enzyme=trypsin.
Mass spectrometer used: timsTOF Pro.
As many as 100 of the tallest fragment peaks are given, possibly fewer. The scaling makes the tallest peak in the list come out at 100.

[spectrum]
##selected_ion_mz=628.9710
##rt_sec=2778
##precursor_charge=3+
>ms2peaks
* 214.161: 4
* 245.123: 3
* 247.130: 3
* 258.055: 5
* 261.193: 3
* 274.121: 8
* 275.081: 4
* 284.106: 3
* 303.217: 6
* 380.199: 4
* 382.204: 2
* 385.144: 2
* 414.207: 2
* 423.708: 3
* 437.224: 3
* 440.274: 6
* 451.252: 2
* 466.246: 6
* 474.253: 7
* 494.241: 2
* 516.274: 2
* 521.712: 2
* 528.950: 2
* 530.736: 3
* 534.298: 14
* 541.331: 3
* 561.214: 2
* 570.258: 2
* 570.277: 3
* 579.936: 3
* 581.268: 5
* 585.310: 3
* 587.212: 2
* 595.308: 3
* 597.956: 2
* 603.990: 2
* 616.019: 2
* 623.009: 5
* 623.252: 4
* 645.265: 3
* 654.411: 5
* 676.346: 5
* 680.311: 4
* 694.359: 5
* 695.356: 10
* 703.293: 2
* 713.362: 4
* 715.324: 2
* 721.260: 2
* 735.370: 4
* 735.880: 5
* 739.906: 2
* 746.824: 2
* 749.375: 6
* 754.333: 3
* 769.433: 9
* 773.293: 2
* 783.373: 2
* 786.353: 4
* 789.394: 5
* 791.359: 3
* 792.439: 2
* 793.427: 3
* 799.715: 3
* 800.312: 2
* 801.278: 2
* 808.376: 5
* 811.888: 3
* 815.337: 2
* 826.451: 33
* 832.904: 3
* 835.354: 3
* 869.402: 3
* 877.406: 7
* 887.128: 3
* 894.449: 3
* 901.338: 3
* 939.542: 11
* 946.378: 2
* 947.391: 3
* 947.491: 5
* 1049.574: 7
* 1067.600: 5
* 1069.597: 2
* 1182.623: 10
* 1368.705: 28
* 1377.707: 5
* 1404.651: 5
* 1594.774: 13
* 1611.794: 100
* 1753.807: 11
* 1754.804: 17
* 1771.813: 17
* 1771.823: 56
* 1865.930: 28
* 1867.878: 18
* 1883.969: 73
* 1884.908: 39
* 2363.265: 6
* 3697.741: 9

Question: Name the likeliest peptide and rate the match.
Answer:
- IC(+57.02)NEWDQLGDLTHKR [firm, 99%]

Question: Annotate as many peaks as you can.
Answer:
y2 303.22
y3 440.27
y4 541.33
y5 654.41
y6 769.43
y7 826.45
y8 939.54
y9 1067.60
y9²⁺ 534.30
y10 1182.62
y11 1368.71
y12²⁺ 749.38
y13 1611.79
y14 1771.81
b2 274.12
b5 703.29
b7 946.38
y9-H2O 1049.57
y11-NH3²⁺ 676.35
y13-NH3 1594.77
y14-H2O 1753.81
y14-NH3 1754.80
y14-H2O²⁺ 877.41
b6-H2O 800.31
b6-NH3 801.28
prec 1884.91
internal-C(+57.02)N 275.08

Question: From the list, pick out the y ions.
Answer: y2, y3, y4, y5, y6, y7, y8, y9, y10, y11, y12, y13 and y14.